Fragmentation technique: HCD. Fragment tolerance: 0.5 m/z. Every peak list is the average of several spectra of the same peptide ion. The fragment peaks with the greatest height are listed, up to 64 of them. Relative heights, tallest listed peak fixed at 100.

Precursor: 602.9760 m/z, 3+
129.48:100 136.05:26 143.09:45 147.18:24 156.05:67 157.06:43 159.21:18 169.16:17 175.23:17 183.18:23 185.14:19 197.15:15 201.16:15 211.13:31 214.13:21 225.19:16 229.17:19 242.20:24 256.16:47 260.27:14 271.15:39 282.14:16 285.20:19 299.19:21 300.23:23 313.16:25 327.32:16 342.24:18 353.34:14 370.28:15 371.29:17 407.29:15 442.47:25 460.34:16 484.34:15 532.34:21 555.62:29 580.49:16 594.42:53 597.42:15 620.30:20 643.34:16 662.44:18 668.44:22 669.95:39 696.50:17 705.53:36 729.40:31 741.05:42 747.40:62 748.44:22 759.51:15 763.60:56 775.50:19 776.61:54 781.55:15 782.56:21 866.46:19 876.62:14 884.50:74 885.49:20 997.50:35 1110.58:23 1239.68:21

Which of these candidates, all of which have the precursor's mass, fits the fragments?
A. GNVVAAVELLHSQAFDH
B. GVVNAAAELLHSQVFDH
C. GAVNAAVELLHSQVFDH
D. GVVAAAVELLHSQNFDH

D, peptide GVVAAAVELLHSQNFDH. The matched b and y ions number 4 for A, 7 for B, 7 for C and 19 for D.

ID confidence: confident, 99%
Explained peaks:
156.05  y1
256.16  b3
271.15  y2
327.32  b4
370.28  a5
371.29  y9+++
532.34  y4
620.30  y10++
643.34  y5-NH3
669.95  y11++
696.50  y12-H2O++
705.53  y12++
741.05  y13++
747.40  y6
748.44  y6 M+1
776.61  y14++
866.46  y7-H2O or y16-H2O++
884.50  y7
885.49  y7 M+1
997.50  y8
1110.58  y9
1239.68  y10